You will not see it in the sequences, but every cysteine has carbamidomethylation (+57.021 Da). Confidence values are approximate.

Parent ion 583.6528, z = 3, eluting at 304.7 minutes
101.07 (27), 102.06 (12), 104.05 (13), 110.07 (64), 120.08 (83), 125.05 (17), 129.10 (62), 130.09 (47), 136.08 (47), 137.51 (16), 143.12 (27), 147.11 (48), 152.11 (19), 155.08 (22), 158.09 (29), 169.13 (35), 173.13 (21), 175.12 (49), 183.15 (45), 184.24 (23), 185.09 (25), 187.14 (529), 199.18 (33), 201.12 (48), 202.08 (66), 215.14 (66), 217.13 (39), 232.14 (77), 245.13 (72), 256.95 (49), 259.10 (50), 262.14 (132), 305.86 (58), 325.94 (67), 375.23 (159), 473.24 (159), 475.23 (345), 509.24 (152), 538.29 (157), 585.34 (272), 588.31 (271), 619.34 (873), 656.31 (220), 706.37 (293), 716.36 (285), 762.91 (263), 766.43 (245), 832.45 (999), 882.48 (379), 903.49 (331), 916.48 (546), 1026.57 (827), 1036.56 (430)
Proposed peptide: TLNSGLHFLFPFIDK (0.99)
Modifications: none | Calculated mass: 1747.9297 Da | Error: +3.9 ppm | Matched intensity: 36% | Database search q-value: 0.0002 | Protein's organism: Toxoplasma gondii | Neutral mass: 1747.937 Da
Ion assignments:
m/z 110.07: H immonium
m/z 120.08: F immonium
m/z 129.10: y1-18
m/z 130.09: y1-17
m/z 147.11: y1
m/z 187.14: a2
m/z 215.14: b2
m/z 259.10: NSG internal
m/z 262.14: y2
m/z 375.23: y3
m/z 473.24: b5
m/z 619.34: y5
m/z 766.43: y6
m/z 1026.57: y8

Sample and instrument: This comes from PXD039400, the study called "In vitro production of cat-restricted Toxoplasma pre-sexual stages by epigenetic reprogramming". Species in the dataset: Homo sapiens and Toxoplasma gondii RH. Sample details: strain: RH AP2XII-1 mAID / AP2XI-2 mAID; material: infected human foreskin fibroblast cells; genotype: AP2XII-1 and AP2XI-2 conditional double knockdown (auxin-inducible degron); treatment: indole-3-acetic acid (AP2 depletion); time: 48 h; medium: DMEM with 10% fetal bovine serum. Digestion was done with trypsin. The spectra were recorded on Q Exactive HF.